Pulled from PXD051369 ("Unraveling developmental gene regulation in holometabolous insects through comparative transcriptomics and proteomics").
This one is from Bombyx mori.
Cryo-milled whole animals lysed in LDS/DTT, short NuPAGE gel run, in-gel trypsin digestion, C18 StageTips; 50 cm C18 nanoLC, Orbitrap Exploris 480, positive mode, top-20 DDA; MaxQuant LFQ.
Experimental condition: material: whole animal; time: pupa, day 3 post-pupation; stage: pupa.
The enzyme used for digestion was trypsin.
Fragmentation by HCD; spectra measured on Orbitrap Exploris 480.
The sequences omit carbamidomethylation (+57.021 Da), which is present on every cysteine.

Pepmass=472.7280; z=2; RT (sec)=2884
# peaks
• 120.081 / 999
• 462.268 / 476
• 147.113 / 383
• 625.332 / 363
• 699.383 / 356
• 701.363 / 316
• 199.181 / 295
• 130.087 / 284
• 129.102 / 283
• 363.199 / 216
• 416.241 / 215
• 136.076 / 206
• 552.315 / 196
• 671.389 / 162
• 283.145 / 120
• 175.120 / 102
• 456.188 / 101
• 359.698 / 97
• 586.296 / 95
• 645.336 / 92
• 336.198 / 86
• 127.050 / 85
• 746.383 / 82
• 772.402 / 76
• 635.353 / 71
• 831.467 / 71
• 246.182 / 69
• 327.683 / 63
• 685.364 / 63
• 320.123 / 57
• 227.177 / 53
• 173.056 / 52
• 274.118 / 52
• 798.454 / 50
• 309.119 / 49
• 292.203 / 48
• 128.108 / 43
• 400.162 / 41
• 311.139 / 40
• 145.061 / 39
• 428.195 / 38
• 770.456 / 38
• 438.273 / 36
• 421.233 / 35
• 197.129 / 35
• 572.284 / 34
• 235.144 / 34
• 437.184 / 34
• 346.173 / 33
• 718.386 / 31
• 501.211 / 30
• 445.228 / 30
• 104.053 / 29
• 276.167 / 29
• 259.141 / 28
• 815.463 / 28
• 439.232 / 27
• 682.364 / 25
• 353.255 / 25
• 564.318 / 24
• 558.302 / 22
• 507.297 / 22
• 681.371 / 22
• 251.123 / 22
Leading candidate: GDFYVSTR 99%
Modified residues: none
Chemical formula: C42H61N11O14
Monoisotopic mass: 943.4399 Da
Precursor error: +1.6 ppm
Matched intensity: 37%
Cleavages seen: 6 of 7
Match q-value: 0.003
Measured neutral mass: 943.441 Da
Fragment matches:
| m/z | ion |
|---|---|
| 120.081 | imm F |
| 136.076 | imm Y |
| 145.061 | a2 |
| 173.056 | b2 |
| 175.120 | y1 |
| 259.141 | y2-NH3 |
| 276.167 | y2 |
| 320.123 | b3 |
| 346.173 | y3-NH3 |
| 363.199 | y3 |
| 462.268 | y4 |
| 625.332 | y5 |
| 772.402 | y6 |